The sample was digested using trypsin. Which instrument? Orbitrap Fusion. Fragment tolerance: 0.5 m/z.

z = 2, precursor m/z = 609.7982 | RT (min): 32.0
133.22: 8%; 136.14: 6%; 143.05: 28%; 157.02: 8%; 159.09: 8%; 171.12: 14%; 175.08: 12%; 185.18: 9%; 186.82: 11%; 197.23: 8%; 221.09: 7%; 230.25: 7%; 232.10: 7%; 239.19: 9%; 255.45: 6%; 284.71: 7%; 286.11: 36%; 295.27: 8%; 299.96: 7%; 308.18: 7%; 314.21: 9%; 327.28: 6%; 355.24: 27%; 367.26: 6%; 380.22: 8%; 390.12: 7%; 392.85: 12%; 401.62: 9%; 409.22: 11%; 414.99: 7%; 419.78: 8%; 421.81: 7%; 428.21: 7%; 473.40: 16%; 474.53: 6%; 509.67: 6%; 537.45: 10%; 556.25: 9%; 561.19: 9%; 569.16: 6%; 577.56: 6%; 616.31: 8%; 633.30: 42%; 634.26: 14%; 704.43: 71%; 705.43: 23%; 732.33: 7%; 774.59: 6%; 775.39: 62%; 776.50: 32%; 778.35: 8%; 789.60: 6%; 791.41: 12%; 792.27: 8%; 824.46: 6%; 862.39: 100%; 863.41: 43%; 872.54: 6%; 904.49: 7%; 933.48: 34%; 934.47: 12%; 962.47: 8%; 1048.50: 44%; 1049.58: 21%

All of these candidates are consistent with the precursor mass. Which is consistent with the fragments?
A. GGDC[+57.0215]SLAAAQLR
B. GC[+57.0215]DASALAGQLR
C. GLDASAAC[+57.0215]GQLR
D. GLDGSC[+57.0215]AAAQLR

C
Matched b and y ion counts: 5 for A, 2 for B, 10 for C and 7 for D.

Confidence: confident, 99%
Annotated peaks: 862.39 -> y(8), 704.43 -> y(6), 775.39 -> y(7), 1048.50 -> y(10), 863.41 -> y(8) iso1, 633.30 -> y(5), 286.11 -> b(3), 933.48 -> y(9), 776.50 -> y(7) iso1, 143.05 -> a(2), 705.43 -> y(6) iso1, 1049.58 -> y(10) iso1, 473.40 -> y(4), 171.12 -> b(2), 634.26 -> y(5) iso1, 175.08 -> y(1), 934.47 -> y(9) iso1, 157.02 -> y(1)-H2O, 616.31 -> y(5)-NH3, 474.53 -> y(4) iso1